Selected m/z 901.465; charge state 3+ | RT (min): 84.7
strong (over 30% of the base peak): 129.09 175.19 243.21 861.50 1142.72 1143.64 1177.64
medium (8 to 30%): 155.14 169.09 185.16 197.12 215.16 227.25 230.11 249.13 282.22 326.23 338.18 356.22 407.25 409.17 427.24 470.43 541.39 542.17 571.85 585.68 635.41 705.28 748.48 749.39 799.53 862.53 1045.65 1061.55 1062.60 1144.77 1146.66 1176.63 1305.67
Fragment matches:
  175.19 y1
  407.25 y3
  635.41 y5
  748.48 y6
  861.50 y7
  1045.65 y9
  1142.72 y10
  571.85 y10++
  249.13 a2
  749.39 y6 M+1
  862.53 y7 M+1
  1143.64 y10 M+1
Putative IDs:
- EFDNEDRPLSAGTKPALLIIDMTR (prob. 90%)
Calculated mass: 2701.3745 Da
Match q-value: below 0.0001
Residues the ladder does not order: E1-K14, A16-L17, I20-D21, M22-T23

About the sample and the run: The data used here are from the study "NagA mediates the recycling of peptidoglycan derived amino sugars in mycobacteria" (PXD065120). This one is from Mycolicibacterium smegmatis. Experimental condition: material: whole cells; medium: Middlebrook 7H9; time: mid-exponential phase (OD600 0.8); genotype: wild type. Proteolysis: trypsin. Acquisition was done on Orbitrap Fusion. Fragment m/z values are accurate only to about 0.5.